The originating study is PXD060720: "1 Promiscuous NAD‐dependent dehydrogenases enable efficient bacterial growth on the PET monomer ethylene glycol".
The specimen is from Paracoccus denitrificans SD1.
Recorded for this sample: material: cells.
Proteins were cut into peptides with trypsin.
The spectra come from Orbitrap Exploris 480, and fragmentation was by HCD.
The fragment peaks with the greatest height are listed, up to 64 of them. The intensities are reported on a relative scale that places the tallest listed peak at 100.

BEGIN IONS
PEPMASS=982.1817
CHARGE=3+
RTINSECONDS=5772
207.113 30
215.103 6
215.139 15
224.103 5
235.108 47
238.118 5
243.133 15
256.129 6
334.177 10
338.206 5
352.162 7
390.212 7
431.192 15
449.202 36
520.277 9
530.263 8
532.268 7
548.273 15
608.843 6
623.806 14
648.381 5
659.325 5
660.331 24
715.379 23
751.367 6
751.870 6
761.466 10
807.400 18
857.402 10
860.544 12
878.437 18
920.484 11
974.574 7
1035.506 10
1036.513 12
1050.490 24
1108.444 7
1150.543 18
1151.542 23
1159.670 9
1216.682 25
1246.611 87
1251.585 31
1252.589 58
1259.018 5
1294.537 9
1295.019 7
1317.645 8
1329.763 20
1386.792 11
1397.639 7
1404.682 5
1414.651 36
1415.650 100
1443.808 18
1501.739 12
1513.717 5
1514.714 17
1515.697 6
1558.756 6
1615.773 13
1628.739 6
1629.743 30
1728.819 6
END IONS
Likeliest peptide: GLGGLHLLVNNAGIGGPSAPVGDYPLDGWK - 0.99
Modified residues: none | Elemental formula: C134H206N36O39 | Intensity explained: 35% | Bonds covered: 16 of 29 | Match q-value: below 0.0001 | Protein: Short-chain dehydrogenase/reductase SDR (Pden_2377, A1B4M3) | Observed mass: 2943.523 Da | Order not fixed by the main ion series: G1-L7, N11-A12, P20-V21, G22-D23, P25-D27, G28-K30
What each peak is: 238.118 [int. PSA-H2O], 256.129 [int. PSA], 390.212 [y3], 608.843 [b13²⁺], 623.806 [y11²⁺], 648.381 [b7], 659.325 [y12²⁺], 715.379 [y6], 751.367 [y14²⁺], 751.870 [y14²⁺ 13C], 761.466 [b8], 860.544 [b9], 878.437 [y7], 974.574 [b10], 1050.490 [y9], 1159.670 [b12], 1216.682 [b13], 1246.611 [y11], 1317.645 [y12], 1329.763 [b14], 1386.792 [b15], 1404.682 [y13], 1443.808 [b16], 1501.739 [y14], 1558.756 [y15], 1615.773 [y16]
Apparently also in the isolation window: SFVDVYTDDLFGAEIDR [z=2] - 235.108 [b2], 334.177 [b3], 449.202 [b4], 548.273 [b5], 660.331 [y6], 807.400 [y7], 920.484 [y8], 1035.506 [y9], 1150.543 [y10], 1251.585 [y11], 1414.651 [y12], 1513.717 [y13], 1628.739 [y14]